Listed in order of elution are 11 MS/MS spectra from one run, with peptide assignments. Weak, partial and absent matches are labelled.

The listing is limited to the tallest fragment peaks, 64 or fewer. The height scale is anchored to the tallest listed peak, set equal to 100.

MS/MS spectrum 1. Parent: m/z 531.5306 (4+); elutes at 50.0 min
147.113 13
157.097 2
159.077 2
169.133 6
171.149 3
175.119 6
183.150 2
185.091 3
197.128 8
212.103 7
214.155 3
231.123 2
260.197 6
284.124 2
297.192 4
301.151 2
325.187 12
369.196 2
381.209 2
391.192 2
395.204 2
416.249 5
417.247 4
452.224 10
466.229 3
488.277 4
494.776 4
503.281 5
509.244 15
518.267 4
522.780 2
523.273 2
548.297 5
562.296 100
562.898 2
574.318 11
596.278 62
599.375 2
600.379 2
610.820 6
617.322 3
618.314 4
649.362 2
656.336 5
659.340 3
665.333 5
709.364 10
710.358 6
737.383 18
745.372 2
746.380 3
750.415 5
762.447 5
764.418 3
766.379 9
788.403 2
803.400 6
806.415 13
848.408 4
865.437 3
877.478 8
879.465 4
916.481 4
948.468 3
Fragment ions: y1 +R 175.119 | y3 +GY 395.204 | y4 +G 452.224 | y5 +G 509.244 | y6 +S 596.278 | y7 +I 709.364 | y8 +P 806.415 | y19^3 656.336 | b10^2 562.296 | b11^2 +P 610.820 | b12^2 +P 659.340 | b14^2 +PI 764.418 | y8-H2O 788.403 | b7-NH3 766.379 | b9-NH3^2 518.267 | internal PS-CO 157.097 | internal PS 185.091
Peptide call: REEAPSLRP(ox)APPPISGGGYR
How sure: possible
Could also be: REEAP(ox)SLRPAPPPISGGGYR (unlikely)

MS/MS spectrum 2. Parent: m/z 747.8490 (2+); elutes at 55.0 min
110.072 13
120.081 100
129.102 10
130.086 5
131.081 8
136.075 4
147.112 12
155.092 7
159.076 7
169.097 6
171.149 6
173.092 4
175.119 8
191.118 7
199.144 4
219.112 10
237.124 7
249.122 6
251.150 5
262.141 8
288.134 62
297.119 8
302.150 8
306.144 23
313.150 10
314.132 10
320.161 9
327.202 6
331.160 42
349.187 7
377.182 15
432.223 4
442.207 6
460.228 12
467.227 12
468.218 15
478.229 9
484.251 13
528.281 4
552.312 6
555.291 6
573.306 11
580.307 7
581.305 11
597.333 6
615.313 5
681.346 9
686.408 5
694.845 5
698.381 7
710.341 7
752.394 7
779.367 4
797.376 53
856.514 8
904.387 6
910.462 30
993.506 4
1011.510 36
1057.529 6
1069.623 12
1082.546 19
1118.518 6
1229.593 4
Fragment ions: y1 +K 147.112 | y2 +D 262.141 | y7 904.387 | y9 +TL 1118.518 | b2 +GT 159.076 | b3 +F 306.144 | b4 +A 377.182 | b5 +T 478.229 | y1-H2O 129.102 | y1-NH3 130.086 | y12-H2O^2 710.341 | b3-H2O 288.134 | b6-H2O 573.306 | a2 131.081 | a4 349.187 | internal TFA-H2O 302.150 | internal TFA 320.161 | imm H 110.072 | imm F 120.081
Peptide call: GTFATLSELH(ox)C(cam)DK
How sure: likely
Could also be: none found

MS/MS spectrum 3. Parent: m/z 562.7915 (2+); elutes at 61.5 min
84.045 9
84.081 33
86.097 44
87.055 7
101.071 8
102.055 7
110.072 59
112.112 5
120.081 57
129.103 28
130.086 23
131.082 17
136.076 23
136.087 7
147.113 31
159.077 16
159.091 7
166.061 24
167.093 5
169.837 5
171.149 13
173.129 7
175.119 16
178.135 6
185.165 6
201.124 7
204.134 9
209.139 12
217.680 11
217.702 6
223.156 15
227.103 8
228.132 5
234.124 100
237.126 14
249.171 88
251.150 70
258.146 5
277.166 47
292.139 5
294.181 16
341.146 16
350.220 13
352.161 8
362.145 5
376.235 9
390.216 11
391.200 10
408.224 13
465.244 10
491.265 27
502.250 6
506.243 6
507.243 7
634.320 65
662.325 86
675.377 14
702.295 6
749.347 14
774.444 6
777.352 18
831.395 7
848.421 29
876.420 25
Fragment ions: y1 +K 147.113 | y2 +F 294.181 | y3 +N 408.224 | y5 +PE 634.320 | y6 +D 749.347 | y7 +V 848.421 | b2 +(+26)-LH 277.166 | b3 +V 376.235 | b4 +D 491.265 | b7 +PEN 831.395 | y1-H2O 129.103 | y1-NH3 130.086 | y3-H2O 390.216 | y3-NH3 391.200 | a1 112.112 | a2 249.171 | internal PE 227.103 | internal PEN 341.146 | internal HVD 352.161 | imm E-H2O 84.045 | imm K-NH3 84.081 | imm L/I 86.097 | imm N 87.055 | imm E 102.055 | imm H 110.072 | imm F 120.081
Peptide call: (+26)-LHVDPENFK
How sure: probable
Could also be: none found
Cleavages seen: 6 of 8

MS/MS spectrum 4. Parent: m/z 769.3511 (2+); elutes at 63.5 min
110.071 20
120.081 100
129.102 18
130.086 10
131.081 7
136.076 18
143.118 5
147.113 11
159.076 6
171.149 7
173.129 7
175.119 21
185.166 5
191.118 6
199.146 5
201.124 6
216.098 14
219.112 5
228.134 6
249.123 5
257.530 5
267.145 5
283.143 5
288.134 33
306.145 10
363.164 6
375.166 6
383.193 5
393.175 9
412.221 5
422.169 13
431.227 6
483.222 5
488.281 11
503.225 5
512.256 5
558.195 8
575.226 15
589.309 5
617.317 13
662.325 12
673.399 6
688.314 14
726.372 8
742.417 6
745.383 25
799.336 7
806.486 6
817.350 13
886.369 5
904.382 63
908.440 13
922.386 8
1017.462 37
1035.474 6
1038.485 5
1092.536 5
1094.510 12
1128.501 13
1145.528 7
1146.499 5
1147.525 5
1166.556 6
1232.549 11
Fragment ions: y1 +K 147.113 | y3 +C(cam)D 422.169 | y4 +H(ox) 575.226 | y5 +L 688.314 | y6 +E 817.350 | y7 +S 904.382 | y8 +L 1017.462 | y9 +Q 1145.528 | y10 +S 1232.549 | b2 +GT 159.076 | b3 +F 306.145 | b4 +S 393.175 | y1-H2O 129.102 | y1-NH3 130.086 | y4-NH3 558.195 | y6-H2O 799.336 | y7-H2O 886.369 | y9-NH3 1128.501 | b3-H2O 288.134 | b4-H2O 375.166 | b5-H2O 503.225 | a2 131.081 | internal LS-CO 173.129 | internal LS 201.124 | internal SQ 216.098 | internal TF 249.123 | internal LH(ox) 267.145 | internal FSQ 363.164 | internal SELH(ox) 483.222 | imm H 110.071 | imm F 120.081
Peptide call: GTFSQLSELH(ox)C(cam)DK
How sure: probable
Could also be: none found
Cleavages seen: 10 of 12

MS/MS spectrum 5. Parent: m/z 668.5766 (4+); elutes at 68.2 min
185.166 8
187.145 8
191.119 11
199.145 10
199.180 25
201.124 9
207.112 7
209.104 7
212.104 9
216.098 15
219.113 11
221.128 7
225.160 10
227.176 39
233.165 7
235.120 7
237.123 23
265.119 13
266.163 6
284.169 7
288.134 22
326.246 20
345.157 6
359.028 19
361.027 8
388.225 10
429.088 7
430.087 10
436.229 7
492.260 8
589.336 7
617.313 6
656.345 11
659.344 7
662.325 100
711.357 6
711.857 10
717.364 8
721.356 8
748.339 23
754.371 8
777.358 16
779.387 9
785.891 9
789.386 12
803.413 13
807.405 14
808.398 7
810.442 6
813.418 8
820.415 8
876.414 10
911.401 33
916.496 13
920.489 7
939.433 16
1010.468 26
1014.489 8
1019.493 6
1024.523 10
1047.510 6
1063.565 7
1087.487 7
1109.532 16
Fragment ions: y3 +NFR 436.229 | y5 +PE 662.325 | y6 +D 777.358 | y7 +V 876.414 | y16^2 1019.493 | y19^3 +SQL 789.386 | b7 721.356 | y9-NH3 1109.532 | b3-H2O 288.134
Peptide call: GTFSQLSELHC(cam)DK(me3)LHVDPENFR
How sure: unlikely
Could also be: none found

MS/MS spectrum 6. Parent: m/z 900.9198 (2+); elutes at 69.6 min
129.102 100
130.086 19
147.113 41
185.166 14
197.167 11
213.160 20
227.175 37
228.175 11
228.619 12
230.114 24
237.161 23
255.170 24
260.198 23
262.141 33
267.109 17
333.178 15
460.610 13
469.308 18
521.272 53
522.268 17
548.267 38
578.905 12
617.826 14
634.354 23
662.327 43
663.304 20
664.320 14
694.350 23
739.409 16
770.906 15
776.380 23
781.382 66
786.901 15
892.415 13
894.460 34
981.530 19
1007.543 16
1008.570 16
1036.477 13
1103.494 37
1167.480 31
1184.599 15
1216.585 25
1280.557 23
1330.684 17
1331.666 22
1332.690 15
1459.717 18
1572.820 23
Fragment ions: y1 +K 147.113 | y2 +D 262.141 | y3 +A 333.178 | y5 +TN 548.267 | y6 +D 663.304 | y7 +L 776.380 | y10 +M(ox)ED 1167.480 | y11 +I 1280.557 | b2 +(ac)-VI 255.170 | b4 +EH 521.272 | b5 +I 634.354 | b6 +M(ox) 781.382 | y1-H2O 129.102 | y1-NH3 130.086 | b2-H2O 237.161 | a2 227.175 | precursor-NH3^2 892.415 | internal EH 267.109
Peptide call: (ac)-VIEHIM(ox)EDLDTNADK
How sure: probable
Could also be: none found
Cleavages seen: 10 of 14

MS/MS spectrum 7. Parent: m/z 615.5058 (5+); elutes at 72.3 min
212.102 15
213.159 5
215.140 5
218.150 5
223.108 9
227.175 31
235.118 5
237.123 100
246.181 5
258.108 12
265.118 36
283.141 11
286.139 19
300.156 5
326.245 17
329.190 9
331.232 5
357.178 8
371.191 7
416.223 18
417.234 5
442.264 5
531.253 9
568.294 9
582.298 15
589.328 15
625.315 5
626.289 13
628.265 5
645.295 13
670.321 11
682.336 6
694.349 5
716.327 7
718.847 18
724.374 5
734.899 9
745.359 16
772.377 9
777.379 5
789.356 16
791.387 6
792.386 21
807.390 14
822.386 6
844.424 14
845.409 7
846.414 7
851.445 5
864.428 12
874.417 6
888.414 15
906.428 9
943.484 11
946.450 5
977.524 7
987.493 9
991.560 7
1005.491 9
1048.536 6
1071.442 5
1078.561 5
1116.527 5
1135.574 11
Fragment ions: y3 +GPR 329.190 | y4 +S 416.223 | y5 +D 531.253 | y6 +N 645.295 | y7 +A 716.327 | y18^2 1005.491 | b6 807.390 | b7 +G 864.428 | b8 +I 977.524 | y6-NH3 628.265 | y9-H2O 946.450 | y16-H2O^2 874.417 | b7-H2O 846.414 | a2 223.108
Peptide call: SYWK(cm)ALGISPFHEHAEVVFTANDSGPR
How sure: unlikely
Could also be: none found

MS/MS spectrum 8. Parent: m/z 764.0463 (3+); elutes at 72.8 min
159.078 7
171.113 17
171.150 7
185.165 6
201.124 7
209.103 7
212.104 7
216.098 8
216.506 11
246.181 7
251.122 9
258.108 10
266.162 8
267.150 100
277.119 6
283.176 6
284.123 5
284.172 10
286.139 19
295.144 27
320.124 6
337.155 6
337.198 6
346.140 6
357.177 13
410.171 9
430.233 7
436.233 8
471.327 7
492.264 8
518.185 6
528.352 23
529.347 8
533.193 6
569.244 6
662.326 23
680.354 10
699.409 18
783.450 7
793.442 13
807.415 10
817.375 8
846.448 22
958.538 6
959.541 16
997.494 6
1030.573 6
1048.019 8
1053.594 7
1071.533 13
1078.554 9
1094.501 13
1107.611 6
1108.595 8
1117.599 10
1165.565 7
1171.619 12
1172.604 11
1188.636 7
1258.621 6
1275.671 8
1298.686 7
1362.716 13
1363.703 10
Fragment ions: y2 +VK 246.181 | y4 +PK(cam) 528.352 | y6 +GN 699.409 | y7 +M(ox) 846.448 | y8 +I 959.541 | y9 +A 1030.573 | y10 +S 1117.599 | y11 +A 1188.636 | y12 +S 1275.671 | y13 +S 1362.716 | b2 +FF 295.144 | b3 +D 410.171 | y11-NH3 1171.619 | a2 267.150 | internal SA 159.078 | internal LS 201.124 | internal NP 212.104 | internal PK(cam) 283.176
Peptide call: FFDSFGNLSSASAIM(ox)GNPK(cam)VK
How sure: likely
Could also be: none found

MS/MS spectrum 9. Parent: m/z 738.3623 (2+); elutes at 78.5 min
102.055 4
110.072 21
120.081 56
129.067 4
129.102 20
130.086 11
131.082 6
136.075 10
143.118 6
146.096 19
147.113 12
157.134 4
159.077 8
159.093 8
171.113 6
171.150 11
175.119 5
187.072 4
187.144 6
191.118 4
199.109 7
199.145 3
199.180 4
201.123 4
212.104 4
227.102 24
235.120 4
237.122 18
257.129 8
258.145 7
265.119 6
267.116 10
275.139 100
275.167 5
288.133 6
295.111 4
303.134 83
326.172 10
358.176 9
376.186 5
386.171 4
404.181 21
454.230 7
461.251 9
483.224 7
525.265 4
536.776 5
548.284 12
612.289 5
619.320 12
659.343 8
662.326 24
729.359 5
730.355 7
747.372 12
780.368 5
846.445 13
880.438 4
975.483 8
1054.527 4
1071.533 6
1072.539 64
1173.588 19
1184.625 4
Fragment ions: y1 +K 147.113 | y3 +WQ 461.251 | y4 +S 548.284 | y5 +A 619.320 | y6 +Q 747.372 | y7 +V 846.445 | y8 +E 975.483 | y9 +P 1072.539 | y9^2 536.776 | y10 +T 1173.588 | b2 +(+26)-EF 303.134 | b3 +T 404.181 | y1-H2O 129.102 | y1-NH3 130.086 | y2-NH3 258.145 | y6-NH3 730.355 | y9-H2O 1054.527 | b3-H2O 386.171 | b4-H2O 483.224 | a2 275.139 | a3 376.186 | internal AS-CO 131.082 | internal AS 159.077 | internal TP-CO 171.113 | internal TP 199.109 | internal PE 227.102 | internal PEV 326.172 | internal PEVQ 454.230 | internal PEVQA 525.265 | imm E 102.055 | imm F 120.081 | imm W 159.093
Peptide call: (+26)-EFTPEVQASWQK
How sure: probable
Could also be: none found
Cleavages seen: 9 of 11

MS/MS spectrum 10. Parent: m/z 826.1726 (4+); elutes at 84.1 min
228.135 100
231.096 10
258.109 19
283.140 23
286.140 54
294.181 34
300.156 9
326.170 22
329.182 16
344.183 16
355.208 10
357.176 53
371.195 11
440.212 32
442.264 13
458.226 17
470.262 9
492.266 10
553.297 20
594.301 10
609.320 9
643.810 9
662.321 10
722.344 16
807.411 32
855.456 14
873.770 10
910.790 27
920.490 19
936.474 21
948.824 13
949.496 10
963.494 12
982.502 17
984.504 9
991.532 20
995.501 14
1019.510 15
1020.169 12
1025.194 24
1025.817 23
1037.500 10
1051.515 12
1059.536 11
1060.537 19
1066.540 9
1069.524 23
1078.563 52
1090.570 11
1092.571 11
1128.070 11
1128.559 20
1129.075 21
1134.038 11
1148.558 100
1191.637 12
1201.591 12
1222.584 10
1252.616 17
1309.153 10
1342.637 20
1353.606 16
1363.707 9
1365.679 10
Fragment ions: y2 +FK 294.181 | y6 722.344 | y8 +TL 936.474 | y9 +D 1051.515 | y10 +P 1148.558 | y12 +GH 1342.637 | y19^2 1128.559 | y21^2 +TF 1252.616 | y24^3 +IIN 948.824 | y25^3 +T 982.502 | b2 +NI 228.135 | b3 +E 357.176 | b4 +T 458.226 | b4-H2O 440.212 | b5-H2O 553.297 | a3 329.182 | internal ET 231.096 | internal IET-H2O 326.170 | internal IET 344.183 | internal TIIN 442.264
Peptide call: NIETIINTFHQYSVK(cm)LGHPDTLNQGEFK
How sure: unlikely
Could also be: none found

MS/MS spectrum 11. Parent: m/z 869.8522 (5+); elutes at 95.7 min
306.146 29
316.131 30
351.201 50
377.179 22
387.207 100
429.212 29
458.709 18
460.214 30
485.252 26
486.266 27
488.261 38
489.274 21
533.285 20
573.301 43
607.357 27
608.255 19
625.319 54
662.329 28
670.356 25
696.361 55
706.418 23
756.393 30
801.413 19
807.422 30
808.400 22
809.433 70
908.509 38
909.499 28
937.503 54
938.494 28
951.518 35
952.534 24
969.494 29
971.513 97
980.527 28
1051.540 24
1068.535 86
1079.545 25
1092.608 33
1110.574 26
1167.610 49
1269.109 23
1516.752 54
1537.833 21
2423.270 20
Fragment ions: y3 +FGK 351.201 | y4 +H 488.261 | y5 +H 625.319 | y6 +A 696.361 | y7 +L 809.433 | y8 +V 908.509 | y9 +C(cam) 1068.535 | y10 +V 1167.610 | b3 +GTF 306.146 | b4 +A 377.179 | b5-H2O 460.214 | b6-H2O 573.301
Peptide call: GTFATLSELHC(cam)DKLHVDPENFRLLGNVLVC(cam)VLAHHFGK picked at isotope +1
How sure: probable
Could also be: none found
Cleavages seen: 10 of 37

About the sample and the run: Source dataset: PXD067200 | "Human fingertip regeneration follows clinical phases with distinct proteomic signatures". Organism: Homo sapiens. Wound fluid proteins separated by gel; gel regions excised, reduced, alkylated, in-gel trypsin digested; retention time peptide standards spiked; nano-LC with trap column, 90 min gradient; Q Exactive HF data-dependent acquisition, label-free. Sample conditions: material: wound fluid; clinical group: fingertip amputation wound; treatment: silicone finger cap. The enzyme used for digestion was trypsin. Which instrument? Q Exactive HF.